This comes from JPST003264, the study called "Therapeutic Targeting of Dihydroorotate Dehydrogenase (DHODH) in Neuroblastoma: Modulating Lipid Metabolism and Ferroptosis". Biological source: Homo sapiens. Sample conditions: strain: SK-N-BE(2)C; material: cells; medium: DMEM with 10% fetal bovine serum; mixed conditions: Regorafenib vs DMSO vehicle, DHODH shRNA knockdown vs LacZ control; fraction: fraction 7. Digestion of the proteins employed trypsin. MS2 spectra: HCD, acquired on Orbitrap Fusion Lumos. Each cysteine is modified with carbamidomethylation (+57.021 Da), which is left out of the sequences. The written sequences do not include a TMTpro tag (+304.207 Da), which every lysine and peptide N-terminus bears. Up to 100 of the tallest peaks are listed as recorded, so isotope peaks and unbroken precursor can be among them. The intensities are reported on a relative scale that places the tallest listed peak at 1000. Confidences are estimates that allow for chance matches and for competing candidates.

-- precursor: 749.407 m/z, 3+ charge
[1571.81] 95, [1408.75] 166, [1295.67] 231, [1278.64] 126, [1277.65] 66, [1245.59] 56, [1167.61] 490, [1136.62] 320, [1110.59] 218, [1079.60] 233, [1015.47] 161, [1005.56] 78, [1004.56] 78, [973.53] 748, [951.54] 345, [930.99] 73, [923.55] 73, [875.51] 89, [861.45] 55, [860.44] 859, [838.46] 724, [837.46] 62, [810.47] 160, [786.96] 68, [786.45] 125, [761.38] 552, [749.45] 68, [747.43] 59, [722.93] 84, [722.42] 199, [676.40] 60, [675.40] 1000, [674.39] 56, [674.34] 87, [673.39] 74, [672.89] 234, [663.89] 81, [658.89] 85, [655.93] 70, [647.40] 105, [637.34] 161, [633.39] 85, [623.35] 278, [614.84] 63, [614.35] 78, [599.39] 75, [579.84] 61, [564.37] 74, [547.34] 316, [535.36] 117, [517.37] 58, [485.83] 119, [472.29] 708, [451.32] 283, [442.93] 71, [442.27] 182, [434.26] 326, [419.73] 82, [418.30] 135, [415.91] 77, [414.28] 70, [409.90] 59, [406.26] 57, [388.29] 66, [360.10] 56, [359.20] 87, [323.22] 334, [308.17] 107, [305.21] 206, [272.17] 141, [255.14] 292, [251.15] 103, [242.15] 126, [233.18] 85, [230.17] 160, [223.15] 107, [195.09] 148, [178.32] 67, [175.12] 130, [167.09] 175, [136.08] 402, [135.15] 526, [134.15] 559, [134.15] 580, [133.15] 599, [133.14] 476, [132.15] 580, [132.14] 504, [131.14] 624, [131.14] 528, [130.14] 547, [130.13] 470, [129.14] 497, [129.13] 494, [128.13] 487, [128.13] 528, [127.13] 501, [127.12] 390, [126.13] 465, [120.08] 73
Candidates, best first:
* ELQYLQGHLVSSDLSPR (prob. 0.99)
Theoretical neutral mass: 2245.2027 Da
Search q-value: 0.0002
Taxon: Homo sapiens
Observed mass: 2245.199 Da
Peaks accounted for:
y(1): 175.12
y(2): 272.17
y(3): 359.20
y(4): 472.29
y(6): 674.34
y(7): 761.38
y(8): 860.44
y(9): 973.53
y(10): 1110.59
y(11): 1167.61
y(12): 1295.67
y(13): 1408.75
y(14): 1571.81
b(1): 434.26
b(2): 547.34
b(3): 675.40
b(4): 838.46
b(5): 951.54
b(6): 1079.60
b(7): 1136.62
b(8)++: 637.34
y(2)-NH3: 255.14
y(12)-H2O: 1277.65
y(12)-NH3: 1278.64
a(1): 406.26
a(3): 647.40
a(4): 810.47
a(5): 923.55
internal GH-CO: 167.09
internal GH: 195.09
internal HL-CO: 223.15
internal LQ: 242.15
internal HL: 251.15
internal GHL: 308.17
imm. Y: 136.08
intact tag: 305.21
tag reporter: 126.13
tag reporter: 127.12
tag reporter: 127.13
tag reporter: 128.13
tag reporter: 128.13
tag reporter: 129.13
tag reporter: 129.14
tag reporter: 130.13
tag reporter: 130.14
tag reporter: 131.14
tag reporter: 131.14
tag reporter: 132.14
tag reporter: 132.15
tag reporter: 133.14
tag reporter: 133.15
tag reporter: 134.15
tag reporter: 134.15
tag reporter: 135.15
b(3) isotope: 676.40
y(8) isotope: 861.45